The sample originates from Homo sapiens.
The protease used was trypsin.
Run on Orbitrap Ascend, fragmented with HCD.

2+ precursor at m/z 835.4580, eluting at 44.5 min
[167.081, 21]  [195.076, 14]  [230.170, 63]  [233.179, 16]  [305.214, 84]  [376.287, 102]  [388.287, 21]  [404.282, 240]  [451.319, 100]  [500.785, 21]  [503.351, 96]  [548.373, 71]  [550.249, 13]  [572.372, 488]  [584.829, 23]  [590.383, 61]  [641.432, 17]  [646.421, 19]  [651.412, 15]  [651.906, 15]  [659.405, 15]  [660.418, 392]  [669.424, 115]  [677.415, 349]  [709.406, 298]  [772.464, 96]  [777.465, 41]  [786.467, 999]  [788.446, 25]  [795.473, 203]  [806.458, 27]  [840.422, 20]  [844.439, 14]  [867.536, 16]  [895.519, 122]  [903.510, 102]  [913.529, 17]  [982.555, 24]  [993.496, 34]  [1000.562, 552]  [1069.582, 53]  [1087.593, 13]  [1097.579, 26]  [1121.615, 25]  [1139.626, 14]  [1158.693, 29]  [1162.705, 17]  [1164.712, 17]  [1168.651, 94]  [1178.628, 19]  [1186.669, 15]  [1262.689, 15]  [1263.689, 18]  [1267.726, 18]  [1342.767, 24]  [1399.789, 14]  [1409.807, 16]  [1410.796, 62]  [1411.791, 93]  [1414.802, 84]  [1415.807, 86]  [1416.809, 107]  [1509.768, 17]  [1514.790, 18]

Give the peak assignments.
y1 +K[+304.2071]: 451.319
y3 +PE: 677.415
y4 +E: 806.458
y5 +P: 903.510
y6 +P: 1000.562
y6^2+: 500.785
b1 +[+304.2071]-V: 404.282
b2 +V: 503.351
b6: 993.496
y3-H2O: 659.405
y4-H2O: 788.446
y6-H2O: 982.555
y7-H3PO4: 1069.582
y8-H3PO4: 1168.651
y8-H3PO4^2+: 584.829
b3-H3PO4: 572.372
b4-H3PO4: 669.424
b6-H3PO4: 895.519
b8-H3PO4: 1121.615
a1: 376.287
precursor-H3PO4^2+: 786.467
internal PPEPE: 550.249
intact tag: 305.214

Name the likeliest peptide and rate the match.
[+304.2071]-VVS[+79.9663]PPEPEK[+304.2071]
Posterior probability: 99%

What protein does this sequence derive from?
Cell cycle and apoptosis regulator protein 2 (CCAR2, Q8N163), residues 567 to 575.

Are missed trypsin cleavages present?
None present.